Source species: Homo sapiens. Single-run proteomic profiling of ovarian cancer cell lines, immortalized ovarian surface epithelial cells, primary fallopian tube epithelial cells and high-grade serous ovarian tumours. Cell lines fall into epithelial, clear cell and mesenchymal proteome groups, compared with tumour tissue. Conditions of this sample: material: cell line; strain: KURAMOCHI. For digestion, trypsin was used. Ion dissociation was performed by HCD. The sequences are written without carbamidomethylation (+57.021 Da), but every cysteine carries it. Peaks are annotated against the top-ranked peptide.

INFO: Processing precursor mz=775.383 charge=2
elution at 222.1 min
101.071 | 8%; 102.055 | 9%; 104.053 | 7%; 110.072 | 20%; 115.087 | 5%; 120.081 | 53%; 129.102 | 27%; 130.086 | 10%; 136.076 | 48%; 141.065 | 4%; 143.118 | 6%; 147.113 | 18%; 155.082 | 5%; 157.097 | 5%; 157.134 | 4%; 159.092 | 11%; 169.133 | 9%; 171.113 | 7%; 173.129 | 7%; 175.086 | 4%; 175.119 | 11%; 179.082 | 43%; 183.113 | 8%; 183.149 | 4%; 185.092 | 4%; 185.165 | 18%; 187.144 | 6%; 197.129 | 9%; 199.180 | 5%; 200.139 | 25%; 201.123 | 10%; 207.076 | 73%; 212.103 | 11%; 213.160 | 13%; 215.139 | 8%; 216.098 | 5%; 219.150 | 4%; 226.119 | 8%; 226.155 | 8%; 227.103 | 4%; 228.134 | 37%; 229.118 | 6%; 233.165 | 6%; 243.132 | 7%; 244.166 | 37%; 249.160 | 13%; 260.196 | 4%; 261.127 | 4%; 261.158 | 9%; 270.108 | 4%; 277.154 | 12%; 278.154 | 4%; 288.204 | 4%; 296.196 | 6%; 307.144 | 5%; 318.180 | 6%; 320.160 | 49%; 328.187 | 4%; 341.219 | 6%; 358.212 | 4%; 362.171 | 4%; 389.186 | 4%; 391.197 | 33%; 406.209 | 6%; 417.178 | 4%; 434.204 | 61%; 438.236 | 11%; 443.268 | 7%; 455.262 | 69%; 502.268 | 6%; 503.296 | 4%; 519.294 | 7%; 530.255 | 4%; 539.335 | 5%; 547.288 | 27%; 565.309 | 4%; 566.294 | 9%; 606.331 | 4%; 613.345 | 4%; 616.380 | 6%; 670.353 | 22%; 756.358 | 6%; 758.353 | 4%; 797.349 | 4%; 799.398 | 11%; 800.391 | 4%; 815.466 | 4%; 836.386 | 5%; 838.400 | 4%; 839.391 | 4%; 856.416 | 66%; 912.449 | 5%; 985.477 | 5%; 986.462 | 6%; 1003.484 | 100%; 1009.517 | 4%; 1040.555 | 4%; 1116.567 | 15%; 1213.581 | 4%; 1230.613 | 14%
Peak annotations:
ion	m/z
imm. Q	101.07
imm. E	102.06
imm. F	120.08
y1-H2O	129.10
y1-NH3	130.09
imm. Y	136.08
y1	147.11
a1	179.08
int LN-CO	200.14
b1	207.08
int PN	212.10
int SQ	216.10
int QP	226.12
y2-H2O	226.16
int LN	228.13
int IF-CO	233.17
y2	244.17
int IF	261.16
int IFG	318.18
b2	320.16
int LNI	341.22
y3	358.21
y7-H2O++	391.20
a3	406.21
b3-NH3	417.18
b3	434.20
y4-NH3	438.24
y4	455.26
a4	519.29
b4-NH3	530.26
b4	547.29
y5-NH3	566.29
y6	670.35
y7	799.40
y8-H2O	838.40
y8-NH3	839.39
y8	856.42
y9-H2O	985.48
y9-NH3	986.46
y9	1003.48
y10	1116.57
y11-NH3	1213.58
y11	1230.61
What it could be:
- (carb)-YLNIFGESQPNPK [0.90]
Explained intensity: 73% | Bond coverage: 11 of 12 | From protein: Electrogenic aspartate/glutamate antiporter SLC25A13, mitochondrial (SLC25A13, Q9UJS0) | Protein positions: 44-56 | Protein's organism: Homo sapiens